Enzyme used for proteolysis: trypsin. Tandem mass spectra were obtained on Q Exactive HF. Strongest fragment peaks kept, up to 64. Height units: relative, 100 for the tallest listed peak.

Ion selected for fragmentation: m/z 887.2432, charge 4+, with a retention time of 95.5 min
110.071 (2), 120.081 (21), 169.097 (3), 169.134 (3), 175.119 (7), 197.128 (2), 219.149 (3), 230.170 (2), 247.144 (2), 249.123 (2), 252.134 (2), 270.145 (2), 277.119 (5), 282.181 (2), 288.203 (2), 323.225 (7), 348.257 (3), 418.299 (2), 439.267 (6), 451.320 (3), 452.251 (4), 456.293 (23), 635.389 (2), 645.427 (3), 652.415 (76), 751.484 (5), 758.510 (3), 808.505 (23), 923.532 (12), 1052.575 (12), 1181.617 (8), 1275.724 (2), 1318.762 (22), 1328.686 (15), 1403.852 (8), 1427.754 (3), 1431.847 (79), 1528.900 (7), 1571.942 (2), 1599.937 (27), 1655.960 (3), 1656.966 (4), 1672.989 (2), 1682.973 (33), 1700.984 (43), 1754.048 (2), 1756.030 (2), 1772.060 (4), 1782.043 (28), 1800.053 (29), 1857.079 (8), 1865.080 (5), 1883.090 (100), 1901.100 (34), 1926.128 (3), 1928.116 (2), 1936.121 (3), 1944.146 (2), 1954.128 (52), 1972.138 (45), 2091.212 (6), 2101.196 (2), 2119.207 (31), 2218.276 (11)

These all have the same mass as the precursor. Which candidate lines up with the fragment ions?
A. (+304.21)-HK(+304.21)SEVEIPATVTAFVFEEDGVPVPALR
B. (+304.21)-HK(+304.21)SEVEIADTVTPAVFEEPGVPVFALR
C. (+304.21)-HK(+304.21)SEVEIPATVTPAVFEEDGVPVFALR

Choice A, (+304.21)-HK(+304.21)SEVEIPATVTAFVFEEDGVPVPALR.

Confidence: secure, 99%
Peaks accounted for:
110.071	H immonium
120.081	F immonium
169.097	int(PA)
169.134	int(VP-CO)
175.119	y1
197.128	int(VP)
219.149	int(FV-CO)
247.144	int(FV)
249.123	int(FE-CO)
252.134	int(PAT-H2O)
270.145	int(PAT)
277.119	int(FE)
282.181	int(IPA)
288.203	y2
439.267	y4-NH3
456.293	y4
635.389	y6-NH3
652.415	y6
751.484	y7
808.505	y8
923.532	y9
1052.575	y10
1181.617	y11
1318.762	b6
1328.686	y12
1403.852	a7
1427.754	y13
1431.847	b7
1528.900	b8
1571.942	a9
1599.937	b9
1672.989	a10
1682.973	b10-H2O
1700.984	b10
1772.060	a11
1782.043	b11-H2O
1800.053	b11
1883.090	b12-H2O
1901.100	b12
1944.146	a13
1954.128	b13-H2O
1972.138	b13
2091.212	a14
2101.196	b14-H2O
2119.207	b14
2218.276	b15